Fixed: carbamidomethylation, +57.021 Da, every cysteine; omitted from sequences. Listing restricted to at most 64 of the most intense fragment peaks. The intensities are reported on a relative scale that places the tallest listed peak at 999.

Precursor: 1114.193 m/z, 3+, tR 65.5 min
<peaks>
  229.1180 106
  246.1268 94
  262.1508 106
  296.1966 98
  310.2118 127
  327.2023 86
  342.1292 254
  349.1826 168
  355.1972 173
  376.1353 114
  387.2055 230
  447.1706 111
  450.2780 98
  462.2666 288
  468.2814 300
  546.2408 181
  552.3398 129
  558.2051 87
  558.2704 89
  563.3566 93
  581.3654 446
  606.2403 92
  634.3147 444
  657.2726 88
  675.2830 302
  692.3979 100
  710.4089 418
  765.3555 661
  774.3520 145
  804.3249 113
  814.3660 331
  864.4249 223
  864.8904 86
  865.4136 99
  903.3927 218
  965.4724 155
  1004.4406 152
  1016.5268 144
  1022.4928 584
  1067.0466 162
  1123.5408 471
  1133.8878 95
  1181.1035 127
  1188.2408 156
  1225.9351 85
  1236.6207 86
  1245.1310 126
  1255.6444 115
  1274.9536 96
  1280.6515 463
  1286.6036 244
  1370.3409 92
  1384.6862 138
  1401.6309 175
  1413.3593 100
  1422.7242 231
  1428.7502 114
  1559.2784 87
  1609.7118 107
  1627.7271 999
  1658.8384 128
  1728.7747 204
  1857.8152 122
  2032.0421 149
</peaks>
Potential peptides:
#1 ASPVLLEPMM(ox)AVEVETPEDYTGTVMGDLSSR [tentative]
#2 ASPVLLEPM(ox)MAVEVETPEDYTGTVMGDLSSR [tentative]
Protein's organism: Cupriavidus necator
Fragment annotation, taking the likeliest candidate:
mz,ion
262.1508,y2
349.1826,y3
462.2666,y4
634.3147,y6
765.3555,y7
864.4249,y8
965.4724,y9
1022.4928,y10
1123.5408,y11
1286.6036,y12
1401.6309,y13
1627.7271,y15
814.3660,y15^2
1728.7747,y16
864.8904,y16^2
1857.8152,y17
355.1972,b4
468.2814,b5
581.3654,b6
710.4089,b7
1255.6444,b12
1384.6862,b13
1609.7118,y15-H2O
563.3566,b6-H2O
692.3979,b7-H2O
327.2023,a4
229.1180,VE internal
310.2118,PVL internal
342.1292,PED internal
376.1353,PMM(ox) internal
447.1706,PMM(ox)A internal
546.2408,PMM(ox)AV internal
552.3398,PVLLE internal
606.2403,PEDYT internal
675.2830,PMM(ox)AVE internal

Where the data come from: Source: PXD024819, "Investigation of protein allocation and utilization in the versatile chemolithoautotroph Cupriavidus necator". The analysed material came from Cupriavidus necator H16. Conditions of this sample: strain: H16 (DSM 428); genome: GCA_000009285.2; material: whole cells; setting: chemostat steady state; medium: minimal medium, ammonium limitation (fructose carbon source); dilution rate: 0.20 per hour. Proteins were digested with trypsin. Measured on Q Exactive HF (HCD).